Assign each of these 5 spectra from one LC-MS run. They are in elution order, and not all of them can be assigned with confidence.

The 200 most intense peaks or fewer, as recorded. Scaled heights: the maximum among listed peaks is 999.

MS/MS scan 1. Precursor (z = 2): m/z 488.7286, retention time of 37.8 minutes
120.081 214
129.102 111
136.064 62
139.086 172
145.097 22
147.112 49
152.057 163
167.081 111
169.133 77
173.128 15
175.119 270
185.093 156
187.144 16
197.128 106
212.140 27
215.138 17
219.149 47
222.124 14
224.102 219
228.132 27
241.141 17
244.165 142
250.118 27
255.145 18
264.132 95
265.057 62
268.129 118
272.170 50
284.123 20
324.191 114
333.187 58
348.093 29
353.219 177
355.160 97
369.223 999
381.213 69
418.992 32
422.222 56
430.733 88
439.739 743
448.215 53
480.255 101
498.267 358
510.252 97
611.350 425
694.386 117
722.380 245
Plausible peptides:
1. S(ph)PTLEPPR (prob. 0.95)
Annotation: 167.08 b2-98, 175.12 y1, 187.14 int(TL-28), 197.13 int(TL-18), 215.14 int(TL), 255.15 y2-17, 265.06 b2, 268.13 b3-98, 272.17 y2, 348.09 b3-18, 369.22 y3, 381.21 b4-98, 439.74 precursor-98^2+, 480.26 y4-18, 498.27 y4, 510.25 b5-98, 611.35 y5, 694.39 y6-18

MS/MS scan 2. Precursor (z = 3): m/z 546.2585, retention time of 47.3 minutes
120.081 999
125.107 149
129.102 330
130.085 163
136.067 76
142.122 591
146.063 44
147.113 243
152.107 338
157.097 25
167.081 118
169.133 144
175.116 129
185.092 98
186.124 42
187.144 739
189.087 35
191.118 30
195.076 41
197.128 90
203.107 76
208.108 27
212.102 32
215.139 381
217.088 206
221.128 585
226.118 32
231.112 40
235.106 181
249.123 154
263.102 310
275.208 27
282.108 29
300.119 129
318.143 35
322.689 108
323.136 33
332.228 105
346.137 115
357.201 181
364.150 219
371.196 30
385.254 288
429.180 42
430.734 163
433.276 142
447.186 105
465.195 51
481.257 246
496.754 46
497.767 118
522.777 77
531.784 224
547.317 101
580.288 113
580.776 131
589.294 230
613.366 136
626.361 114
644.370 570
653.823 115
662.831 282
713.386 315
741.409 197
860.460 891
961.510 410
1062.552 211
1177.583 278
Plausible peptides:
1. LTFDTTFS(ph)PNTGKK (prob. 0.99)
Annotation: 120.08 Imm-F, 129.10 y1-18, 130.09 y1-17, 147.11 y1, 186.12 int(GK), 187.14 a2, 197.13 b2-18, 212.10 int(PN), 215.14 b2, 221.13 int(TF-28), 231.11 int(TF-18), 235.11 int(FD-28), 249.12 int(TF), 263.10 int(FD), 275.21 y2, 322.69 y6^2+, 332.23 y3, 346.14 int(TFD-18), 357.20 y7-98^2+, 364.15 int(TFD), 430.73 y8-98^2+, 433.28 y4, 465.20 int(TFDT), 481.26 y9-98^2+, 531.78 y10-98^2+, 580.78 y10^2+, 589.29 y11-98^2+, 626.36 y6-18, 644.37 y6, 662.83 y12-98^2+, 713.39 y7-98, 860.46 y8-98, 961.51 y9-98, 1062.55 y10-98, 1177.58 y11-98

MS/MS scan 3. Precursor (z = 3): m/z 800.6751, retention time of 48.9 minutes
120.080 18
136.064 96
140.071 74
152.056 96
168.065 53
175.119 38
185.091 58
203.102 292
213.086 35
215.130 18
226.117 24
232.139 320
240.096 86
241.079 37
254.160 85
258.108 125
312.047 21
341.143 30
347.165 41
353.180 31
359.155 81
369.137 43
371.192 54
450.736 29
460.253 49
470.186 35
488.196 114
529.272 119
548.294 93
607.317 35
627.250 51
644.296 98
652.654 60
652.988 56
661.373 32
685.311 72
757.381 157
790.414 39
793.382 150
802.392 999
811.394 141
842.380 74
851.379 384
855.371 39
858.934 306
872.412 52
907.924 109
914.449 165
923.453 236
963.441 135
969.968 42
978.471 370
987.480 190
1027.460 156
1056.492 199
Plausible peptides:
1. TEQELPRPQS(ph)PSDLDS(ph)LDGR (prob. 0.98)
Annotation: 175.12 y1, 203.10 a2, 213.09 b2-18, 232.14 y2, 341.14 b3-18, 347.17 y3, 353.18 int(QEL-18), 359.16 b3, 371.19 int(QEL), 460.25 y4, 470.19 b4-18, 488.20 b4, 529.27 y5-98, 627.25 y5, 644.30 y6-98, 757.38 y7-98, 851.38 y15-98^2+, 855.37 y7, 872.41 y8-98, 907.92 y16-98^2+, 1056.49 y10-98

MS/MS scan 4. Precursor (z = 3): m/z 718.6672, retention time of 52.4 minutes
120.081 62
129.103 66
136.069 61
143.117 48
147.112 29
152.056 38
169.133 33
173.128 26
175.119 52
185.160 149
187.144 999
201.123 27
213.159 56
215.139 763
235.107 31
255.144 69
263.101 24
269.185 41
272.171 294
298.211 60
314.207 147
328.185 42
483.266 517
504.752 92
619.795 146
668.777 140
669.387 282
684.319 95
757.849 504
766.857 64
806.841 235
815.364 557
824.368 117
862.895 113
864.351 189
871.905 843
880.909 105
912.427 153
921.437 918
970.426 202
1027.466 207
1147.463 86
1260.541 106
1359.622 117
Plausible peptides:
1. TLVLDFETEGERNS(ph)PNPR (prob. 0.98)
Annotation: 120.08 Imm-F, 175.12 y1, 187.14 a2, 213.16 int(LV), 215.14 b2, 235.11 int(DF-28), 255.14 y2-17, 263.10 int(DF), 272.17 y2, 314.21 b3, 328.19 int(VLD), 483.27 y4, 504.75 y9-98^2+, 619.80 y11-98^2+, 668.78 y11^2+, 684.32 y12-98^2+, 757.85 y13-98^2+, 806.84 y13^2+, 815.36 y14-98^2+, 864.35 y14^2+, 871.91 y15-98^2+, 921.44 y16-98^2+, 970.43 y16^2+

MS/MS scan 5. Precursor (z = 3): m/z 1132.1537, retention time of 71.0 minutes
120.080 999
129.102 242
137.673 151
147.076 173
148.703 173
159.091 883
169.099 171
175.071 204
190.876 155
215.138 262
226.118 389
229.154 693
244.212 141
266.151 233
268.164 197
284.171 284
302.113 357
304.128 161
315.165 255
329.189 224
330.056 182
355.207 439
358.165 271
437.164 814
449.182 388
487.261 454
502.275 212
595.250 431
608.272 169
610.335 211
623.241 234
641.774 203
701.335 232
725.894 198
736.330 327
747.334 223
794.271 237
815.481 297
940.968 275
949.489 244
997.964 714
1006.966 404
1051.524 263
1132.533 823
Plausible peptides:
1. SSFDWLTGSSTDPLVDHTS(ph)PSS(ph)DSLLFAHK (prob. 0.25)
2. SSFDWLTGSSTDPLVDHTS(ph)PS(ph)SDSLLFAHK (prob. 0.20)
3. SSFDWLTGSSTDPLVDHT(ph)S(ph)PSSDSLLFAHK (prob. 0.15)
4. SSFDWLTGSSTDPLVDHTSPS(ph)S(ph)DSLLFAHK (prob. 0.05)
Same sequence; the site is what is uncertain.
Annotation for the leading candidate: 120.08 Imm-F, 129.10 y1-18, 147.08 a2, 159.09 Imm-W, 175.07 b2, 284.17 y2, 304.13 b3-18, 355.21 y3, 437.16 b4, 449.18 int(FDW), 502.28 y4, 595.25 a5, 623.24 b5, 736.33 b6, 815.48 y7, 1006.97 y18-98^2+

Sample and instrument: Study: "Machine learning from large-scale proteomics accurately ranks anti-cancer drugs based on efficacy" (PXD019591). Sample source (organism): Homo sapiens. Sample details: material: cancer cell line. enzyme=trypsin. The measurements were made on Q Exactive Plus.